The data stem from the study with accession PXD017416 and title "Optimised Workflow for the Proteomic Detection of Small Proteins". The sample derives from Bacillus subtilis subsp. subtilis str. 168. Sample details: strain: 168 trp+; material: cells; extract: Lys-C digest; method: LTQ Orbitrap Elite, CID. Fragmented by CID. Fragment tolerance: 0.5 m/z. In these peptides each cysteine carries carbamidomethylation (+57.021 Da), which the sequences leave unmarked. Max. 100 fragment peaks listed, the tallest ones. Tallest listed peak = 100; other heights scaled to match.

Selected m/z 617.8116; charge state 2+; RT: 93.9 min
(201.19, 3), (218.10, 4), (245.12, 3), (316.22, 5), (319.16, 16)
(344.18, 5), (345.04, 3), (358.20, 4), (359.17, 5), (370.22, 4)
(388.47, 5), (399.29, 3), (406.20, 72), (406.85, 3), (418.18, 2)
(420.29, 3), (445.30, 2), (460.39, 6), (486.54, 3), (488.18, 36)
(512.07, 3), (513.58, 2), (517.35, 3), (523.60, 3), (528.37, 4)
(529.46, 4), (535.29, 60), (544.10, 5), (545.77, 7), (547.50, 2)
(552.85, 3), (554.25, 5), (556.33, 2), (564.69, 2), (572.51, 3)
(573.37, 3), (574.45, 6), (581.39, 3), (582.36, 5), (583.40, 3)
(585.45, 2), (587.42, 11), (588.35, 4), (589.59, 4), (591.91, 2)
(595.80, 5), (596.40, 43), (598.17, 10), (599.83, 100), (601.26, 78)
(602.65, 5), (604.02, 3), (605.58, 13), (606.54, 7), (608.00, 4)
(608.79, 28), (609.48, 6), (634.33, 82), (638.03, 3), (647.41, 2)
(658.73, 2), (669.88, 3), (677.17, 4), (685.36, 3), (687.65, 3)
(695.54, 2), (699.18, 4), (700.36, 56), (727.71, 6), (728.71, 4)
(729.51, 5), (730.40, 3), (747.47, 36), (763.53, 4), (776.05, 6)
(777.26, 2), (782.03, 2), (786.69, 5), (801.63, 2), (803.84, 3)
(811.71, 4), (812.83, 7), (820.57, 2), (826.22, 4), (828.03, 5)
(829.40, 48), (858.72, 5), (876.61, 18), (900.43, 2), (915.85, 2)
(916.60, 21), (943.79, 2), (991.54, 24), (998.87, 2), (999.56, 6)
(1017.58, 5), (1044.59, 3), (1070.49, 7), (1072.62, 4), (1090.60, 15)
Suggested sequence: (carb)-TVDEIVESTAK
Conf.: fairly confident
Molecular formula: C51H87N13O22
Theoretical neutral mass: 1233.6089 Da
Precursor error: -0.2 ppm
Matched intensity: 59%
Bonds covered: 9 of 10
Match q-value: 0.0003
Order taken from the database: A10-K11
Marked peaks:
mz,ion
634.33,y6
601.26,b5
406.20,y4
535.29,y5
700.36,b6
829.40,b7
488.18,b4
747.47,y7
608.79,precursor-H2O^2
991.54,y9
916.60,b8
876.61,y8
319.16,y3
1090.60,y10
1070.49,b10-H2O
999.56,b9-H2O
359.17,b3
1017.58,b9
729.51,y7-H2O
1072.62,y10-H2O
218.10,y2
517.35,y5-H2O